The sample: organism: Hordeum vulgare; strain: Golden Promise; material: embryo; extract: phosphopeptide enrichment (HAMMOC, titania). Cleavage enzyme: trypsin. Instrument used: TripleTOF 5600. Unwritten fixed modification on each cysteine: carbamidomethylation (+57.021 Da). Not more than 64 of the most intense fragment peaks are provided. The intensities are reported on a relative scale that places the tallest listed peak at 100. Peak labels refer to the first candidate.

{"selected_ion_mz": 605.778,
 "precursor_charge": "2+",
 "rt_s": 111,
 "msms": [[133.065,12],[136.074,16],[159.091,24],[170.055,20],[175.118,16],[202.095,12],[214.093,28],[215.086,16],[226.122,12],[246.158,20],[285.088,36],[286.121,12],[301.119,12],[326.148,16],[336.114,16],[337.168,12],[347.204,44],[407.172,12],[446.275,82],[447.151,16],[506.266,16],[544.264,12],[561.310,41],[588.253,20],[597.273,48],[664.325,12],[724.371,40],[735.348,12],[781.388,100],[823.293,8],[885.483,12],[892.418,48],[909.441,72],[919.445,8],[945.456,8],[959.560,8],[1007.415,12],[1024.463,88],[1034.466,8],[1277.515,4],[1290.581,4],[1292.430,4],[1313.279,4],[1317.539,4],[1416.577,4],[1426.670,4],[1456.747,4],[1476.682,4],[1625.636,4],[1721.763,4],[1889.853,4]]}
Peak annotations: 136.074 -> imm. Y, 159.091 -> imm. W, 175.118 -> y1, 246.158 -> y2, 347.204 -> y3, 446.275 -> y4, 544.264 -> y5-NH3, 597.273 -> precursor-NH3^2+, 724.371 -> y6, 781.388 -> y7, 892.418 -> y8-NH3, 909.441 -> y8, 1024.463 -> y9
Assignment: WDQGYDVTAR, 0.99
Modifications: none
Formula: C53H75N15O18
Calculated mass: 1209.5415 Da
Cleavages seen: 8 of 9
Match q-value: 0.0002
Order not fixed by the main ion series: Y5-D6